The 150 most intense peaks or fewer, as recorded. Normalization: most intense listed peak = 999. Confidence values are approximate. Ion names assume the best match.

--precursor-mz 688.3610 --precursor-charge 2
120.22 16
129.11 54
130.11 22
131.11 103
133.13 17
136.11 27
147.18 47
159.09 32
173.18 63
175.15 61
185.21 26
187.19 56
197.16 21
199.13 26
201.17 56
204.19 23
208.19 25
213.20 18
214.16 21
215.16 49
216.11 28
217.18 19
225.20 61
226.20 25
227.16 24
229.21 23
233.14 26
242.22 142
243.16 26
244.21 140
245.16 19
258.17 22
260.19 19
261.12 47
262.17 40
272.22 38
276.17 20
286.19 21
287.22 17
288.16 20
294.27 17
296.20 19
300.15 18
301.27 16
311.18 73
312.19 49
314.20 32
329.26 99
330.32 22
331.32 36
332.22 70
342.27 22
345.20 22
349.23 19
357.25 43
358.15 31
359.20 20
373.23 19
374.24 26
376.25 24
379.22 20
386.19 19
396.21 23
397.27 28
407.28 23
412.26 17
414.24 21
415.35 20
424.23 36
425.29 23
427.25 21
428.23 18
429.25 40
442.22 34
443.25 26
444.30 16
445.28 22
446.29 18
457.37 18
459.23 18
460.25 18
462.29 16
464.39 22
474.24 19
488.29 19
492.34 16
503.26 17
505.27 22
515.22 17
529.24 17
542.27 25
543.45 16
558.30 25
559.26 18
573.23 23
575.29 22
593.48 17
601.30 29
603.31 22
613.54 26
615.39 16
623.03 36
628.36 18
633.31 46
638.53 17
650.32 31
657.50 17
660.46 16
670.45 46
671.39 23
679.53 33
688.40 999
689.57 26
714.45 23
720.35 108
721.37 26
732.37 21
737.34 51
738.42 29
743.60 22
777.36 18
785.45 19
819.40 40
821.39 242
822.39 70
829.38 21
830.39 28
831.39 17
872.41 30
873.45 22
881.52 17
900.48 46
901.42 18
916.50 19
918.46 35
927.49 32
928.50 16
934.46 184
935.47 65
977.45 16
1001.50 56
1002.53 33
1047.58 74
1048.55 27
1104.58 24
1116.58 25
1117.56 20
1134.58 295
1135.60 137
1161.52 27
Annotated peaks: y1 (175.15), y2 (262.17), y3 (376.25), y4 (505.27), y5 (633.31), y6 (720.35), y7 (821.39), y8 (934.46), y9 (1047.58), y10 (1134.58), b2 (242.22), b3 (329.26), b4 (442.22), b7 (743.60), y2-H2O (244.21), y5-H2O (615.39), y8-H2O (916.50), y10-H2O (1116.58), b2-NH3 (225.20), b3-H2O (311.18), b4-H2O (424.23), a2 (214.16), a4 (414.24), prec-H2O^2+ (679.53), y6 iso1 (721.37), y7 iso1 (822.39), y8 iso1 (935.47), y9 iso1 (1048.55), y10 iso1 (1135.60)
Peptide call: LQSLLTSQENSR 99%
Modifications: none; Chemical formula: C56H98N18O22; Calculated monoisotopic mass: 1374.7103 Da; Matched intensity: 34%; Bond coverage: 10 of 11; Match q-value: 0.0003; Observed mass: 1374.707 Da; Order taken from the database: L1-Q2

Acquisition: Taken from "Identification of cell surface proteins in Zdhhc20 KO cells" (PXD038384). Organism: Mus musculus. The sample: material: pancreatic cancer cells; genotype: wild type (parental); extract: cell surface biotinylation enrichment. enzyme=trypsin. Fragment spectra were generated by HCD and measured on Orbitrap Fusion Lumos. MS2 resolution: low (0.5 m/z tolerance).